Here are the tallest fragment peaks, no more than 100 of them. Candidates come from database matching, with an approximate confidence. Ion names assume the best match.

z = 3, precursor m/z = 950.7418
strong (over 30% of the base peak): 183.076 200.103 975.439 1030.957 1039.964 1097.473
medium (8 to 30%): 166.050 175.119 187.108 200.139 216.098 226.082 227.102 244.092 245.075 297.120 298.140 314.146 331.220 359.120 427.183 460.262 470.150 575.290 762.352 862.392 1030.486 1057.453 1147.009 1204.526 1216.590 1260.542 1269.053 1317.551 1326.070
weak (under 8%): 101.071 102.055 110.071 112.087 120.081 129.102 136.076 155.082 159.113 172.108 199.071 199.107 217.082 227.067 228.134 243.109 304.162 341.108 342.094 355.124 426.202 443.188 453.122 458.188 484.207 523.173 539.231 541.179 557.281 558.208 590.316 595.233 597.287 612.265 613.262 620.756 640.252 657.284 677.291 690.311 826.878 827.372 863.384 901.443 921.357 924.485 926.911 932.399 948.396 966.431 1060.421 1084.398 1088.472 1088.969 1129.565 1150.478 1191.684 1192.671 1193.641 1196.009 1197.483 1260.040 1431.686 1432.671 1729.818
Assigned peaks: y1 = 175.12, y2 = 331.22, y3 = 460.26, y4 = 575.29, y5 = 690.31, y7 = 948.40, y8^2 = 539.23, y9^2 = 620.76, y10^2 = 677.29, y12^2 = 762.35, y13^2 = 826.88, y14^2 = 862.39, y15^2 = 926.91, y16^2 = 975.44, y17^2 = 1039.96, y18^2 = 1097.47, y19^2 = 1147.01, y20^2 = 1204.53, y21^2 = 1269.05, y22^2 = 1326.07, b2 = 200.10, b3 = 314.15, b4 = 443.19, b5 = 558.21, b6 = 657.28, y4-H2O = 557.28, y8-NH3 = 1060.42, y16-H2O^2 = 966.43, y17-H2O^2 = 1030.96, y18-H2O^2 = 1088.47, y18-NH3^2 = 1088.97, y20-NH3^2 = 1196.01, y21-H2O^2 = 1260.04, y21-NH3^2 = 1260.54, y22-NH3^2 = 1317.55, b2-NH3 = 183.08, b3-NH3 = 297.12, b6-NH3 = 640.25, a2 = 172.11, internal EP-CO = 199.11, internal NE-CO = 216.10, internal ED-CO = 217.08, internal NE-H2O = 226.08, internal ED-H2O = 227.07, internal EP = 227.10, internal QN = 243.11, internal NE = 244.09, internal ED = 245.08, internal PEA = 298.14, internal NED-H2O = 341.11, internal NED = 359.12, internal EPEA = 427.18, internal NEDV = 458.19, internal PEAEG = 484.21, internal PEAEGL = 597.29, imm. Q = 101.07, imm. E = 102.06, imm. R-NH3 = 112.09, imm. Y = 136.08, y13^2 M+1 = 827.37
ID: AQNEDVDEPEAEGLLYEEEDDERR
Est. probability: 0.99
Calculated monoisotopic mass: 2849.2111 Da
Precursor error: -2.7 ppm
Intensity explained: 78%
Bonds covered: 20 of 23
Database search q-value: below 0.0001
Order taken from the database: A1-Q2, G13-L14

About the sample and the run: Organism(s): Drosophila melanogaster. The digesting enzyme was trypsin. Recorded with HCD fragmentation (instrument: Q Exactive).